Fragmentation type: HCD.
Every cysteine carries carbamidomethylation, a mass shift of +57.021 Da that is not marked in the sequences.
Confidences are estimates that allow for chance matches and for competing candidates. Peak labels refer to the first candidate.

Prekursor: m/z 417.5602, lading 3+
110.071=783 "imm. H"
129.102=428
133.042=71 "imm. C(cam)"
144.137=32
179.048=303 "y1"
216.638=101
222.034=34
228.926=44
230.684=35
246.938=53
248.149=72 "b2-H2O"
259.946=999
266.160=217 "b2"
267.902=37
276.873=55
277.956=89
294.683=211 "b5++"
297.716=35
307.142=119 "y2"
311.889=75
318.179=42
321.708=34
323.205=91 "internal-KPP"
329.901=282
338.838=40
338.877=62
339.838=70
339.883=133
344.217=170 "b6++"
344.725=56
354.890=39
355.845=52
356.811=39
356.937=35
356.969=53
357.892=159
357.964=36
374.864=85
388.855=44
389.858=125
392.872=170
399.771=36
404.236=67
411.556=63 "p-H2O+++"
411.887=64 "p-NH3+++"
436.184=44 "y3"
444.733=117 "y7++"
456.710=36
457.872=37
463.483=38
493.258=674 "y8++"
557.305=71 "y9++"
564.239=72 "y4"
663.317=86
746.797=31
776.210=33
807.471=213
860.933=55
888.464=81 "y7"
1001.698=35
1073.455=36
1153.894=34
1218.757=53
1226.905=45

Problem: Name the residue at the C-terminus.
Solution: It is cysteine (C).

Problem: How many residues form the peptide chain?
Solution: The peptide is 10 residues long.

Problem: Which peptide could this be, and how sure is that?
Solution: HKPPKVQEKC, secure, 99%

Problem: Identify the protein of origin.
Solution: Alpha-actinin-1 (ACTN1, P12814), residues 323 to 332 (other genes whose proteins hold it: 2).

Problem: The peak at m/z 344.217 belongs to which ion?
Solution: Ion: b6++. m/z: 344.217. Corresponds to the first 6 residues (HKPPKV), charge 2+.

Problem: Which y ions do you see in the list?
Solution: y1, y2, y3, y4, y7, y8 and y9.

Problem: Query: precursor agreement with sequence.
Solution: The computed m/z is 417.5607; the error is therefore -1.1 ppm.